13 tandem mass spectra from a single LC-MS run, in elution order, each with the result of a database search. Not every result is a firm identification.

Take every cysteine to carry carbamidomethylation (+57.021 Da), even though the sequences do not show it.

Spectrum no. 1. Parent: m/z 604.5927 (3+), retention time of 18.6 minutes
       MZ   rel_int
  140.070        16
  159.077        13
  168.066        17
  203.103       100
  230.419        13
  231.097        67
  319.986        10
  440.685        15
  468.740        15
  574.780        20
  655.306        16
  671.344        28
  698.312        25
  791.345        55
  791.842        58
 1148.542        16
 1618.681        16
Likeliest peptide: TEADSCPDHQGPENVR, 90%
Elemental formula: C71H110N24O30S
Protein match: Uncharacterized protein (TGGT1_222050, S7UL56)
Annotation:
203.103  a2
231.097  b2
468.740  y8++
574.780  y10++
671.344  y6
698.312  y12++
791.345  y14++
791.842  y14++ isotope
1148.542  y10

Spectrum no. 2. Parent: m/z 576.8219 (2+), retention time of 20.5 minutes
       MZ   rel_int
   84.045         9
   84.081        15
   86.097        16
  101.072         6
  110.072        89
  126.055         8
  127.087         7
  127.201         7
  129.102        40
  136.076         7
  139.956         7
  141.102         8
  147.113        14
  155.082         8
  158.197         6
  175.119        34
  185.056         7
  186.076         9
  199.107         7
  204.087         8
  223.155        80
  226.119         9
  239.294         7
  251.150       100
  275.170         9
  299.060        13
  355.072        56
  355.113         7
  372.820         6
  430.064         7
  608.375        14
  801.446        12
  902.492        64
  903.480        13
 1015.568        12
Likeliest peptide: HLTGPTTVAGAK, 90%
Elemental formula: C50H85N15O16
Protein match: 1-phosphatidylinositol 4-kinase (TGGT1_296010, S7UI69)
Annotation:
84.081  immonium K-NH3
86.097  immonium L/I
110.072  immonium H
127.087  internal GP-CO
129.102  y1-H2O
147.113  y1
155.082  internal GP
199.107  internal PT
223.155  a2
251.150  b2
275.170  y3
801.446  y9
902.492  y10
1015.568  y11

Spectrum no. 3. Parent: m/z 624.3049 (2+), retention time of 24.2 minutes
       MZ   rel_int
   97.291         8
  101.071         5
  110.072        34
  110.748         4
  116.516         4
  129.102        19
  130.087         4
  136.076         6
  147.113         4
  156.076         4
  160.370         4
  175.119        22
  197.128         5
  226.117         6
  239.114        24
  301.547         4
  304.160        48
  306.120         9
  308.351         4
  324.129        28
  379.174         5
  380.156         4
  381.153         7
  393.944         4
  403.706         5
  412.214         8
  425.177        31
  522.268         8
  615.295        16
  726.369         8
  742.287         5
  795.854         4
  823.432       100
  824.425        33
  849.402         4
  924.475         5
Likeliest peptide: GEHTPPLPDER, 99%
Elemental formula: C53H82N16O19
Annotation:
110.072  immonium H
175.119  y1
239.114  internal HT
304.160  y2
306.120  b3-H2O
324.129  b3
403.706  y7-NH3++
412.214  y7++
425.177  b4
522.268  y9-H2O++
615.295  p-H2O++
726.369  y6
823.432  y7
924.475  y8

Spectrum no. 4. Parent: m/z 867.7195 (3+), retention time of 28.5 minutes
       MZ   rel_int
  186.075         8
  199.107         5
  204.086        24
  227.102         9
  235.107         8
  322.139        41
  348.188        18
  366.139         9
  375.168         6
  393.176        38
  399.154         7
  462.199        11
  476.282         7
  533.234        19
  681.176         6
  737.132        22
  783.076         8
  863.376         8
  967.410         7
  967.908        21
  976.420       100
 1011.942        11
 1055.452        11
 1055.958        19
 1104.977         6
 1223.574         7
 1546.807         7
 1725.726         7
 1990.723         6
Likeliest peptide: SAYAVSAPEGDSNESSDEESLKNSK, 90%
Elemental formula: C105H165N29O48
Protein match: Transmembrane protein (TGGT1_267740, A0A125YM99)
Annotation:
199.107  internal PE-CO
227.102  internal PE
235.107  internal AY
322.139  b3
348.188  y3
375.168  b4-H2O
393.176  b4
399.154  internal PEGD
476.282  y4
863.376  y16++
967.410  y18-H2O++
967.908  y18-NH3++
976.420  y18++
1011.942  y19++
1055.452  y20++
1055.958  y20++ isotope
1104.977  y21++
1223.574  y11
1725.726  y16

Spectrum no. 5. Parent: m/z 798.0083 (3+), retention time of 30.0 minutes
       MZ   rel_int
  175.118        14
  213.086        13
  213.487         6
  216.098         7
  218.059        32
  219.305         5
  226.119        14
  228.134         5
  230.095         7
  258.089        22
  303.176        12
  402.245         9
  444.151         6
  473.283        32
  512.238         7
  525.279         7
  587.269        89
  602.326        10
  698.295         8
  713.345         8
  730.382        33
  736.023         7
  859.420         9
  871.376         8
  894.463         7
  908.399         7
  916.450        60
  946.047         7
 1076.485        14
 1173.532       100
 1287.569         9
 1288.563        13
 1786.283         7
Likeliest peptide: GCVEGNQCSLNPCGEQEAVQR, 99%
Elemental formula: C92H150N32O37S3
Protein match: Micronemal protein 8 (MIC8, Q9BIM7)
Annotation:
175.118  y1
218.059  b2
228.134  internal LN
230.095  internal PC-CO
258.089  internal PC
303.176  y2
402.245  y3
444.151  internal PCGE
473.283  y4
587.269  y10++
602.326  y5
730.382  y6
859.420  y7
916.450  y8
1076.485  y9
1173.532  y10
1287.569  y11
1288.563  y11 isotope

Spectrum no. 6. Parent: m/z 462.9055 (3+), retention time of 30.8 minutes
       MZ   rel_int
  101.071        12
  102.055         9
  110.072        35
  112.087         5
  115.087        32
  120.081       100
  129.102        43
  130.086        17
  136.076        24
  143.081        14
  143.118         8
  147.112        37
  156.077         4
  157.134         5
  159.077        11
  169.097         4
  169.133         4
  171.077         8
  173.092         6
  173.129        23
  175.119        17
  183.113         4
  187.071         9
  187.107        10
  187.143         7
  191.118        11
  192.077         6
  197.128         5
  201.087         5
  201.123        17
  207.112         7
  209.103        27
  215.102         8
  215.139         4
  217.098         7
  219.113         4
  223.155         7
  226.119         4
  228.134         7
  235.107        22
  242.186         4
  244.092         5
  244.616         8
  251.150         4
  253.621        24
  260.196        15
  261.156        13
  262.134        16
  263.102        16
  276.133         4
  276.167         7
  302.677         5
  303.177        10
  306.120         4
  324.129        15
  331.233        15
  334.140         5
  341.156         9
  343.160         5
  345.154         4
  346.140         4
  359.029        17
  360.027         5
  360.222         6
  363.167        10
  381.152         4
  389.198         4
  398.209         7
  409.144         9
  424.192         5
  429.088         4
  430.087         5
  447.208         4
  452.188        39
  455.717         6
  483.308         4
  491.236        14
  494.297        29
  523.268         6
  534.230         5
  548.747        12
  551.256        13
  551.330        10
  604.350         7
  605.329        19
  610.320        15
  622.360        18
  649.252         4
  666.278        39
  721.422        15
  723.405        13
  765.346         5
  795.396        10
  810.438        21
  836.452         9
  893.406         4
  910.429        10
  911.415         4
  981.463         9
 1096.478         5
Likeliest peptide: AHDQVDVQYALK, 99%
Elemental formula: C61H95N17O20
Protein match: SAC3/GANP family protein (TGGT1_250830, S7V0I3)
Annotation:
101.071  immonium Q
110.072  immonium H
129.102  y1-H2O
130.086  y1-NH3
136.076  immonium Y
147.112  y1
209.103  b2
242.186  y2-H2O
260.196  y2
276.133  b5++
306.120  b3-H2O
324.129  b3
331.233  y3
343.160  internal DQV
363.167  internal QYA
381.152  internal HDQ
424.192  a4
447.208  b8++
452.188  b4
494.297  y4
534.230  b5-NH3
551.256  b5
605.329  y5-NH3
622.360  y5
649.252  b6-NH3
666.278  b6
721.422  y6
765.346  b7
836.452  y7
893.406  b8
Likely interfering peptide: AAFDADEDFKTR [z=3] - b2 143.081, y1 175.119, y2 276.167, y4 551.330, y6 795.396, y7 910.429, y8 981.463

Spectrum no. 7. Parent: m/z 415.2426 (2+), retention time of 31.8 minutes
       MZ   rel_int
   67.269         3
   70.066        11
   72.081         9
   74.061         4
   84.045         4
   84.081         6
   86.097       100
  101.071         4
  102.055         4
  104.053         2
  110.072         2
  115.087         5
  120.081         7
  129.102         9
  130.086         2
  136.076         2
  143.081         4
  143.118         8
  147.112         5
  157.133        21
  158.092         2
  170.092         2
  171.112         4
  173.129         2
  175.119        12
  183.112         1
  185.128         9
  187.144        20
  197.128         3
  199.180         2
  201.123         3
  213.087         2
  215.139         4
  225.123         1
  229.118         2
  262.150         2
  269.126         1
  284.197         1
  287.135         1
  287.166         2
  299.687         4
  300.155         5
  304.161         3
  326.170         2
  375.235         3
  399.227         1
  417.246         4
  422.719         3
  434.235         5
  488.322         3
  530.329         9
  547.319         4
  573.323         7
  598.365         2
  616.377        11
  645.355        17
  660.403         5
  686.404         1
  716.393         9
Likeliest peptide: LADELLR, 70% / LAEIVER, 5%
Annotation, taking the likeliest candidate:
84.045  immonium E-H2O
86.097  immonium L/I
102.055  immonium E
157.133  a2
158.092  y1-NH3
175.119  y1
185.128  b2
300.155  b3
530.329  y4
645.355  y5
716.393  y6

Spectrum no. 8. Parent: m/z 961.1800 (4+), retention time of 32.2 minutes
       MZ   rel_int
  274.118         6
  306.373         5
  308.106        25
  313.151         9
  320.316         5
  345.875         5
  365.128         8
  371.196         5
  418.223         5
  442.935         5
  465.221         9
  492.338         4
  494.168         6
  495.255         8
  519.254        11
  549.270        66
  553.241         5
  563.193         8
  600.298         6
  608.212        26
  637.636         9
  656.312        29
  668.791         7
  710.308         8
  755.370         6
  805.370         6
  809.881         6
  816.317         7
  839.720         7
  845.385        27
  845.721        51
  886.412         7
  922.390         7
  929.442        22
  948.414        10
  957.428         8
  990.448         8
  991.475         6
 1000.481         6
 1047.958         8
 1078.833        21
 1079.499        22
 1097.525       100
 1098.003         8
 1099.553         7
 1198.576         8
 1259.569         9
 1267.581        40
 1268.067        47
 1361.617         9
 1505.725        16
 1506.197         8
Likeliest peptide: FCGENPQSSLSTPQDVDAHGQSTEATPASSVHASGER, 90%
Elemental formula: C156H241N49O63S
Protein match: AP2 domain transcription factor AP2X-7 (TGGT1_214840, S7UQH1)
Annotation:
308.106  b2
313.151  internal PQS
365.128  b3
465.221  y9++
494.168  b4
519.254  y5
549.270  y11++
600.298  internal PQSSLS
608.212  b5
656.312  y6
755.370  y7
845.385  y25+++
845.721  y25+++ isotope
886.412  y18++
929.442  y9
990.448  y20++
1000.481  y10
1047.958  y21++
1078.833  y32+++
1097.525  y11
1198.576  y12
1267.581  y25++
1361.617  y27++

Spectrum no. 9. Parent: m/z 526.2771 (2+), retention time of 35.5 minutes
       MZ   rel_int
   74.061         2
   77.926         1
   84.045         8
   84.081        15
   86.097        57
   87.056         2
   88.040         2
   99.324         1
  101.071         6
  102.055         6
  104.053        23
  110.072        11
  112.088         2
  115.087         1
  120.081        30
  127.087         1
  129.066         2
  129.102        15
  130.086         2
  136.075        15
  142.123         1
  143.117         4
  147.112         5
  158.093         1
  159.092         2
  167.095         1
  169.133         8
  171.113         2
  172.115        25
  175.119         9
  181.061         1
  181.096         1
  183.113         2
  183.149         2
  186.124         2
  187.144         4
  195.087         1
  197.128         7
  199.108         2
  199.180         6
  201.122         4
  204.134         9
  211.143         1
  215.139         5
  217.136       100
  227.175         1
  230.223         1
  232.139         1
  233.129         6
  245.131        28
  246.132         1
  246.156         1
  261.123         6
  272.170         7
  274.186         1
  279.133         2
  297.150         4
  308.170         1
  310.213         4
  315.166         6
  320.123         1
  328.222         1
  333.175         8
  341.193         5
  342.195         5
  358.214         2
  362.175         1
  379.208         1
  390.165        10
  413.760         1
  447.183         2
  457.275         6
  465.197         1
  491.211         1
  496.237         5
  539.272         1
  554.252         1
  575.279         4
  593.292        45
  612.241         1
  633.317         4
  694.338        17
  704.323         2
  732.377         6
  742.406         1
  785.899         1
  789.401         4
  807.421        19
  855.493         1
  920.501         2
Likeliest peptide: MILTPYEGK, 99%
Elemental formula: C48H78N10O14S
Protein match: Uncharacterized protein (TGGT1_263810, S7WDP7)
Annotation:
74.061  immonium T
84.045  immonium E-H2O
84.081  immonium K-NH3
86.097  immonium L/I
102.055  immonium E
104.053  immonium M
129.102  y1-H2O
130.086  y1-NH3
136.075  immonium Y
147.112  y1
171.113  internal TP-CO
181.096  internal TP-H2O
186.124  y2-H2O
187.144  internal LT-CO
197.128  internal LT-H2O
199.108  internal TP
199.180  internal IL-CO
204.134  y2
215.139  internal LT
217.136  a2
227.175  internal IL
233.129  internal PY-CO
245.131  b2
261.123  internal PY
297.150  y5++
310.213  internal ILT-H2O
315.166  y3-H2O
328.222  internal ILT
333.175  y3
358.214  b3
390.165  internal PYE
447.183  internal PYEG
491.211  internal TPYE
496.237  y4
575.279  y5-H2O
593.292  y5
694.338  y6
789.401  y7-H2O
807.421  y7
920.501  y8

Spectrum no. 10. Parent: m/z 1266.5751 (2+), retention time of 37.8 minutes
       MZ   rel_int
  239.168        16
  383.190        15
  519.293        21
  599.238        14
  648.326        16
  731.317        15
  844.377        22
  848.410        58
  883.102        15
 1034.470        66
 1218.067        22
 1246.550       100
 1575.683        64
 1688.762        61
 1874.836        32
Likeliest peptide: VTEAQEWLNTNPDADAEETRDK, 90%
Elemental formula: C105H162N30O43
Protein match: Chaperonin protein BiP (TGGT1_311720, A0A125YJG4)
Annotation:
383.190  b4-H2O
519.293  y4
648.326  y5
731.317  y13++
844.377  b7
848.410  y7
1034.470  y9
1246.550  y11
1575.683  y14
1688.762  y15
1874.836  y16

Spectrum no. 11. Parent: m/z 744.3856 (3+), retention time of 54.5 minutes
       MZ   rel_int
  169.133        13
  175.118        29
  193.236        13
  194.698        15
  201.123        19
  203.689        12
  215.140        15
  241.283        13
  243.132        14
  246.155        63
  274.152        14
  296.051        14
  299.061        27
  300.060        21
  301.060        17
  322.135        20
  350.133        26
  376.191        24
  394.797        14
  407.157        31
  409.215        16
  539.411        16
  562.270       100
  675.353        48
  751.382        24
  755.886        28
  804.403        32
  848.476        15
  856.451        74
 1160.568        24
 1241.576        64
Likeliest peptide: GASTLSALELQGGELEIWSNR, 90%
Elemental formula: C96H155N27O34
Protein match: Putative peptidase S15 (TGGT1_218540, A0A125YXV8)
Annotation:
175.118  y1
376.191  y3
562.270  y4
675.353  y5
804.403  y6
1160.568  y10

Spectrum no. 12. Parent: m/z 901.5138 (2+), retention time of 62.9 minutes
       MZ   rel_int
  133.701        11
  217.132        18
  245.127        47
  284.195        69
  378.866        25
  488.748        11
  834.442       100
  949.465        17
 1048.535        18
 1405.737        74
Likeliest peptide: LGLIPFIVDPTALNYR, 90%
Elemental formula: C86H136N20O22
Protein match: DNA-directed RNA polymerase I RPAC1 (TGGT1_267390, A0A125YSE5)
Annotation:
217.132  internal PF-CO
245.127  internal PF
284.195  b3
834.442  y7
949.465  y8
1048.535  y9
1405.737  y12

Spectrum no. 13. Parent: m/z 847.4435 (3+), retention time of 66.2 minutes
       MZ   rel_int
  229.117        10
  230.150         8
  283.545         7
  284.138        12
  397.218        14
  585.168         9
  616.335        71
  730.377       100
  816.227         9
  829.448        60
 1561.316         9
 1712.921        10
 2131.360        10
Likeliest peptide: LDIPWLMTLGEEEALVNPSASVR, 60%
Annotation:
229.117  b2
284.138  internal PW
616.335  y6
730.377  y7
829.448  y8

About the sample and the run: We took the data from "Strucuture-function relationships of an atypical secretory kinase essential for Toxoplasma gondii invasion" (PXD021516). Species sampled: Toxoplasma gondii GT1. Proteolysis: trypsin. Data were collected on Q Exactive Plus.